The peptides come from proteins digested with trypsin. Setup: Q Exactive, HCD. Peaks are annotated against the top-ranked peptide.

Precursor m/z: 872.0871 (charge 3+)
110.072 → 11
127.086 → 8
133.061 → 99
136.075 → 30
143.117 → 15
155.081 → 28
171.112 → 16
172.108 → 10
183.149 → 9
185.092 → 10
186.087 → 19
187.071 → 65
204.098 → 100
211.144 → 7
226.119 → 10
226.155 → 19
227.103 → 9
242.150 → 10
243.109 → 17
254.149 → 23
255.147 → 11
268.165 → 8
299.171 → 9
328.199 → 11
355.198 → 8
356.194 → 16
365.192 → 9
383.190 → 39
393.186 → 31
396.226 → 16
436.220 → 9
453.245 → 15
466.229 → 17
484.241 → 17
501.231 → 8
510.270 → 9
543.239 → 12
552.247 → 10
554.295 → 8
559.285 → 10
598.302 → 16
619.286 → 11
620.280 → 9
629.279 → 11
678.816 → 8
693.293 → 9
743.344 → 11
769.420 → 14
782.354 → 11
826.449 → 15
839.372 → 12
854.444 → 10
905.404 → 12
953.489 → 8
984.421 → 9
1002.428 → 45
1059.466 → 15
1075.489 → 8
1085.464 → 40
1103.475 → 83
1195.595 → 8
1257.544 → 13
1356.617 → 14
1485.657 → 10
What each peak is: 110.072 is imm H, 127.086 is int(PG-CO), 133.061 is y_1, 136.075 is imm Y, 155.081 is int(PG), 171.112 is a_2, 183.149 is int(PL-CO), 186.087 is y_2-H2O, 187.071 is y_2-NH3, 204.098 is y_2, 211.144 is int(PL), 227.103 is int(PE), 242.150 is int(GIA), 243.109 is int(GQG), 254.149 is int(PGV), 268.165 is int(GPL), 299.171 is y_3-H2O, 355.198 is int(TPGV), 356.194 is y_4-H2O, 365.192 is a_4, 383.190 is int(PGVE), 393.186 is b_4, 396.226 is int(PLGQ), 453.245 is int(PLGQG), 484.241 is int(PGVET), 543.239 is b_10-H2O 2+, 552.247 is b_10 2+, 559.285 is y_6, 619.286 is b_6, 620.280 is b_12-H2O 2+, 629.279 is b_12 2+, 678.816 is b_13 2+, 743.344 is b_14 2+, 769.420 is y_8, 782.354 is b_7, 826.449 is y_9, 839.372 is b_8, 984.421 is b_9-H2O, 1002.428 is b_9, 1075.489 is a_10, 1085.464 is b_10-H2O, 1103.475 is b_10, 1257.544 is b_12, 1356.617 is b_13, 1485.657 is b_14
First choice: TPGHPEYGYTPGVETTTGPLGQGIAN, 0.99
Monoisotopic mass: 2613.2347 Da | Explained intensity: 82% | Bonds covered: 14 of 25 | Specificity: one end was not made by the enzyme | Order taken from the database: T1-H4, P5-E6, P11-G12, P19-L20, G21-I24